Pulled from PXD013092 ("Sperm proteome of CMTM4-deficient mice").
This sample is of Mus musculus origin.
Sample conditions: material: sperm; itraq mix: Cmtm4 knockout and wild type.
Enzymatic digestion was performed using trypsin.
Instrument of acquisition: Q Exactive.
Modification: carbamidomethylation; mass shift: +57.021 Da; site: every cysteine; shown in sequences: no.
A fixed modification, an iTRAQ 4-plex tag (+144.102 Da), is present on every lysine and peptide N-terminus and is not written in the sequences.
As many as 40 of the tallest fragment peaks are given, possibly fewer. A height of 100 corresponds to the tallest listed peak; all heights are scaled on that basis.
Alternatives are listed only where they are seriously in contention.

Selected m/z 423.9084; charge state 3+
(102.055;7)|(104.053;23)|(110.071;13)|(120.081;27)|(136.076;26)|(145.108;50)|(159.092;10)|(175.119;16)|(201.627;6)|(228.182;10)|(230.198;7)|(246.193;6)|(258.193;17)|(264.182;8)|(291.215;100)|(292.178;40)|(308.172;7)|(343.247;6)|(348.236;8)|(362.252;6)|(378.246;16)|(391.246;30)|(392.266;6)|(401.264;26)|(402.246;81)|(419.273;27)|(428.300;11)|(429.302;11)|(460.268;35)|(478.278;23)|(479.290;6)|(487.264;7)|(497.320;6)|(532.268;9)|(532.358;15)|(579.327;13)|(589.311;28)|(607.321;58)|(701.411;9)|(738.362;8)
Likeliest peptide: FVSEMLQK, 0.99
PTMs: only the fixed ones
Calculated mass: 1268.7042 Da
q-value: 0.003
Marked peaks: [(291.22, "y1"), (402.25, "y2-NH3"), (607.32, "b4"), (145.11, "intact tag"), (292.18, "b1"), (460.27, "b3-H2O"), (391.25, "b2"), (589.31, "b4-H2O"), (419.27, "y2"), (120.08, "Imm-F"), (401.26, "y2-H2O"), (104.05, "Imm-M"), (478.28, "b3"), (532.36, "y3"), (579.33, "a4"), (264.18, "a1"), (738.36, "b5"), (102.06, "Imm-E"), (201.63, "y2-NH3++")]